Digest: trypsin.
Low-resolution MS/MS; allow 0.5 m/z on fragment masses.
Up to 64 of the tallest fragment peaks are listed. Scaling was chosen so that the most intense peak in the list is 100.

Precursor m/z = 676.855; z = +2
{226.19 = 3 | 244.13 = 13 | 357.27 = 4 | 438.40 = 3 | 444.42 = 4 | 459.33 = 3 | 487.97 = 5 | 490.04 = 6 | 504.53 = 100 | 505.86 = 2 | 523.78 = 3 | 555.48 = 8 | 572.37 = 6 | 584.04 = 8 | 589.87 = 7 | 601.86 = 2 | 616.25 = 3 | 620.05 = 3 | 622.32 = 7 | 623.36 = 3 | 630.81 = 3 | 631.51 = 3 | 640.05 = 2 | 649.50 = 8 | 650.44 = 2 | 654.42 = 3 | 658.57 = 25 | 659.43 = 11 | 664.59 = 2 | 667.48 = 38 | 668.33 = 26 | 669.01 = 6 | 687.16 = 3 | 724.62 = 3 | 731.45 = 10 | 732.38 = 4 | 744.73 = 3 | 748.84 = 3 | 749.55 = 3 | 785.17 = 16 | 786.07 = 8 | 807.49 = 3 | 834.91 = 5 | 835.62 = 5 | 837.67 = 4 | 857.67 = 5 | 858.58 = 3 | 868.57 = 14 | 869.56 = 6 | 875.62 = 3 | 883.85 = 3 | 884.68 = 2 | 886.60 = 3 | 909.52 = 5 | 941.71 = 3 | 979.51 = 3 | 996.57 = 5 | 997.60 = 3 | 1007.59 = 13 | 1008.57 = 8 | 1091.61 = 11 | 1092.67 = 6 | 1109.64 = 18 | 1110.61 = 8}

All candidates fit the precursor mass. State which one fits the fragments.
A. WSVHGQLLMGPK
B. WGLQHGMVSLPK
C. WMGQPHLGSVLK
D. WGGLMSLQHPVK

B
Ion types: b and y; matched: 6 for A, 11 for B, 3 for C and 5 for D.

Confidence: 99%
Peak assignments:
mz,ion
667.48,parent-18^2+
1109.64,y(10)
868.57,y(8)
244.13,b(2) or y(2)
1091.61,b(10)-18 or y(10)-18
731.45,y(7)
1110.61,y(10) 13C
622.32,b(5)
869.56,y(8) 13C
909.52,b(8)
732.38,y(7) 13C
444.42,y(4)
623.36,b(5) 13C